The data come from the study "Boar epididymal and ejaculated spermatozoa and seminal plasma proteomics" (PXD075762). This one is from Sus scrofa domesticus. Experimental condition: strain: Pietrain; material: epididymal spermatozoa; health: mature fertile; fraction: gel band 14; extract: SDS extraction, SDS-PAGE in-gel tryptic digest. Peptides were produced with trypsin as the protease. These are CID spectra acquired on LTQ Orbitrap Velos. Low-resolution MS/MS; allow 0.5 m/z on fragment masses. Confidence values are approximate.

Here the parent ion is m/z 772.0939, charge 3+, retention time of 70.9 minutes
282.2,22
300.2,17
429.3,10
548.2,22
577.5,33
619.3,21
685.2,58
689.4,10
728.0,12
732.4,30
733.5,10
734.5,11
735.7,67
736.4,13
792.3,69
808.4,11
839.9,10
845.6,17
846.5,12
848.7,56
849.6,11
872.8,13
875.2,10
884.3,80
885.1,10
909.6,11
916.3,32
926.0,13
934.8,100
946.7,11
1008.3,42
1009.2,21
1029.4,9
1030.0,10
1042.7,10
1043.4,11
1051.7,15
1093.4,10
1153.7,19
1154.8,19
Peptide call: DPSFTALLTSQPQIQKEIVAK [probable]
Matched intensity: 76%
Cleavages seen: 9 of 20
Stretches of unproven order: D1-P2, S10-Q11, P12-K21
Fragment ions:
b3-H2O: 282.2
b3 or y3-NH3: 300.2
b4-H2O: 429.3
b5: 548.2
y10 2+: 577.5
b6: 619.3
y12 2+: 685.2
b7: 732.4
b7 isotope: 733.5
y13 2+: 735.7
y14 2+: 792.3
b8: 845.6
b8 isotope: 846.5
y15 2+: 848.7
y16-H2O 2+: 875.2
y16 2+: 884.3
y17 2+: 934.8
b9: 946.7
y18 2+: 1008.3
y19-H2O 2+: 1042.7
y19 2+: 1051.7
y10: 1153.7